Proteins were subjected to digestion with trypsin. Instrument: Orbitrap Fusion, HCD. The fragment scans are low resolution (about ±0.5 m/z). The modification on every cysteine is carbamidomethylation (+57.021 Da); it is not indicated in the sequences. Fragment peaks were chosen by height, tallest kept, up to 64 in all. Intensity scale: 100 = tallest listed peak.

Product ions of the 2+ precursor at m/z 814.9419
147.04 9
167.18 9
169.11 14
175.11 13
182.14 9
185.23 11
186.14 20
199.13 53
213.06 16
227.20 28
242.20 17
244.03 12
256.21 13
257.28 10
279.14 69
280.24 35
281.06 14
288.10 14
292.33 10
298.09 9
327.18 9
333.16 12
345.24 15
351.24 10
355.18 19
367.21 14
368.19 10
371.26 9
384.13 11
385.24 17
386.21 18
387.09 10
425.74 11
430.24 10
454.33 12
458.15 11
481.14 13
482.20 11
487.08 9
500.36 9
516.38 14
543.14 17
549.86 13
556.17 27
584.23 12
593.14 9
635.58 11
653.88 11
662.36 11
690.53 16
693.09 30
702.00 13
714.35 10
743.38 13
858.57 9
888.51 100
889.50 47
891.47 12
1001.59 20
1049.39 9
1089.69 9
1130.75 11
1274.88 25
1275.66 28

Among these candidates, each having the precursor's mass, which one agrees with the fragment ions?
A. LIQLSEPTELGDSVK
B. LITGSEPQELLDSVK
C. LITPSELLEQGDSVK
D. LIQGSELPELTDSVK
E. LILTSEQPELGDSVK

(D)

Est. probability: 0.99
Assignments:
147.04  y1
333.16  y3
662.36  y6
888.51  y8
1001.59  y9
1130.75  y10
702.00  y13(2+)
227.20  b2
355.18  b3
430.24  y4-18
693.09  y13-18(2+)
199.13  a2
327.18  a3
889.50  y8 isotope